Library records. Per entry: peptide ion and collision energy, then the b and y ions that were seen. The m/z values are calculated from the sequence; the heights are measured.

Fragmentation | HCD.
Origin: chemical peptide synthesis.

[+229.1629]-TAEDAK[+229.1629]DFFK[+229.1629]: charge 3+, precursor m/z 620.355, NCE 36
331.218[110] b1
376.276[170] y1
402.255[60] b2
523.344[110] y2
531.298[90] b3
537.813[80] b6++
571.852[50] y5++
595.327[589] b7++
607.371[999] y6++
646.325[509] b4
664.884[120] y7++
668.861[110] b8++
670.413[380] y3
717.362[30] b5
729.406[70] y8++
742.395[90] b9++
764.924[210] y9++
785.440[100] y4
1189.646[20] b7

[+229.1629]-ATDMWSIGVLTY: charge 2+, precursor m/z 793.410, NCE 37
182.081[170] y1
283.129[200] y2
301.207[40] b1
402.255[40] b2
517.282[450] b3
648.322[579] b4
834.402[490] b5
921.434[999] b6
1034.518[180] b7
1091.539[989] b8
1190.608[200] b9
1303.692[20] b10

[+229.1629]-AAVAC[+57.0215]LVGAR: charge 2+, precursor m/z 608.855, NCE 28
175.119[919] y1
246.156[50] y2
301.207[999] b1
303.178[150] y3
372.244[679] b2
402.246[110] y4
471.313[569] b3
515.330[90] y5
542.350[350] b4
675.361[200] y6
702.381[350] b5
746.398[480] y7
815.465[470] b6
845.466[300] y8
914.533[410] b7
916.503[519] y9
1042.592[230] b9

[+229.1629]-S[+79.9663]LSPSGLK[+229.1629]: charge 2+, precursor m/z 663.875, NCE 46
365.737[50] y5++
376.276[999] y1
397.169[230] b1
489.360[170] y2
546.381[310] y3
633.413[230] y4
730.466[629] y5
817.498[200] y6
930.582[60] y7

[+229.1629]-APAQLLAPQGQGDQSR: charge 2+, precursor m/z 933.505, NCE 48
175.119[410] y1
262.151[130] y2
301.207[999] b1
390.210[799] y3
398.260[170] b2
469.297[300] b3
505.237[30] y4
562.258[60] y5
597.356[639] b4
690.317[20] y6
710.440[230] b5
747.338[60] y7
823.524[70] b6
894.561[30] b7
972.449[120] y9
1043.486[60] y10
1156.571[20] y11
1269.655[20] y12
1565.803[20] y15

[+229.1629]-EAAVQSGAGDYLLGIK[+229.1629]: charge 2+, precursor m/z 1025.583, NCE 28
359.213[410] b1
376.276[999] y1
430.250[340] b2
489.360[200] y2
501.287[629] b3
546.381[859] y3
600.355[869] b4
659.465[370] y4
728.414[579] b5
772.549[150] y5
815.446[320] b6
846.480[20] y15++
872.468[100] b7
935.613[579] y6
943.505[270] b8
1000.526[60] b9
1050.640[70] y7
1107.661[240] y8
1115.553[509] b10
1178.698[70] y9
1235.720[230] y10
1278.616[110] b11
1322.752[310] y11
1391.700[140] b12
1450.810[200] y12
1504.785[190] b13
1549.879[110] y13
1561.806[60] b14
1620.916[70] y14
1674.890[120] b15
1691.953[70] y15

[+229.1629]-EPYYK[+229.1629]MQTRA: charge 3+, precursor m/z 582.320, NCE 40
246.156[50] y2
347.204[60] y3
359.213[999] b1
456.266[130] b2
475.262[80] y4
482.284[30] y6++
563.816[60] y7++
570.329[579] b5++
606.303[120] y5
619.329[270] b3
635.849[180] b6++
645.347[90] y8++
693.874[699] y9++
699.878[90] b7++
750.402[80] b8++
782.392[80] b4